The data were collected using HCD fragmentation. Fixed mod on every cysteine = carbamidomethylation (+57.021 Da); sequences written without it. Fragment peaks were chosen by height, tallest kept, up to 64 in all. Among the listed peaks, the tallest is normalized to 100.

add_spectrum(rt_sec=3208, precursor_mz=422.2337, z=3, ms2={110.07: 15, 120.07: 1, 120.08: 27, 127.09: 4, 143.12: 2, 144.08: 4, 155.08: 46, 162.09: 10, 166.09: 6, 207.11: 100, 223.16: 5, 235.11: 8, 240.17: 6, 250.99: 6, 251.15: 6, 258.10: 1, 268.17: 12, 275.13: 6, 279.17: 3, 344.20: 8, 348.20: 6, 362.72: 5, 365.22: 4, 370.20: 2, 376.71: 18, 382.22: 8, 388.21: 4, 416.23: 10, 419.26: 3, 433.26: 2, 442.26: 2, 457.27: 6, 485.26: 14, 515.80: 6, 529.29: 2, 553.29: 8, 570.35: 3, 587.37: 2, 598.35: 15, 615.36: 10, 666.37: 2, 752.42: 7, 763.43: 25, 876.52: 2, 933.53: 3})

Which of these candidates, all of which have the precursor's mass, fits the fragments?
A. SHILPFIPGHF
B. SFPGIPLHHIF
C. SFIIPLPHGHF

Which one? B, SFPGIPLHHIF.

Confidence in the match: 99%
What each peak is: 166.09 -> y1, 279.17 -> y2, 416.23 -> y3, 553.29 -> y4, 666.37 -> y5, 763.43 -> y6, 382.22 -> y6(2+), 876.52 -> y7, 933.53 -> y8, 515.80 -> y9(2+), 344.20 -> y9(3+), 235.11 -> b2, 207.11 -> a2, 127.09 -> int(PG-CO), 155.08 -> int(PG), 223.16 -> int(LH-CO), 251.15 -> int(LH), 268.17 -> int(PGI), 275.13 -> int(HH), 348.20 -> int(PLH), 365.22 -> int(PGIP), 388.21 -> int(LHH), 485.26 -> int(PLHH), 598.35 -> int(PLHHI), 615.36 -> int(PGIPLH), 110.07 -> Imm-H, 120.08 -> Imm-F